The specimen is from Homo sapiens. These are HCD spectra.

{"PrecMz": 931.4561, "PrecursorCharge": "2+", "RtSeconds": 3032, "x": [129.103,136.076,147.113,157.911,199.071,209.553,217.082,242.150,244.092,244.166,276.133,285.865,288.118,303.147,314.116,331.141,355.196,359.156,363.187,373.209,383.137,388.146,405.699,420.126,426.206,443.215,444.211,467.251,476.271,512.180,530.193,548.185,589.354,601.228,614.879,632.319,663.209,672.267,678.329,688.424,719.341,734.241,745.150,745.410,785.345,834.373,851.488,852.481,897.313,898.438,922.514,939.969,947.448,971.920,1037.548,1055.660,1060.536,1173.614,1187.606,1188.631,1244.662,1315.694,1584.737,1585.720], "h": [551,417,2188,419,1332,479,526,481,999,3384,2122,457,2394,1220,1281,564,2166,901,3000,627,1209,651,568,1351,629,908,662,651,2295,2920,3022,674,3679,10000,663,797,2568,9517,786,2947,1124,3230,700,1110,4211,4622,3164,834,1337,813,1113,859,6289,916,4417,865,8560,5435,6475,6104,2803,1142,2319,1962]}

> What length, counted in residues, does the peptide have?
17 residues in total.

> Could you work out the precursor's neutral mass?
1860.898 Da, from (m/z − 1.00728) × 2.

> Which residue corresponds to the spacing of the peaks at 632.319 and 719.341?
The spacing of 87.022 matches serine (S), whose residue mass is 87.032.

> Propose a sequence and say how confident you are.
- C[Carbamidomethyl]AVSEAAIILN[Deamidated]SC[Carbamidomethyl]VEPK [99%]

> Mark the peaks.
mz,ion
147.113,y1
244.166,y2
373.209,y3
632.319,y5
719.341,y6
834.373,y7
947.448,y8
1060.536,y9
1173.614,y10
1244.662,y11
1315.694,y12
331.141,b3
129.103,y1-H2O
355.196,y3-H2O
303.147,a3
288.118,internal SEA
359.156,internal SEAA

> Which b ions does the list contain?
b3.

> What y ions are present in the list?
y1, y2, y3, y5, y6, y7, y8, y9, y10, y11 and y12.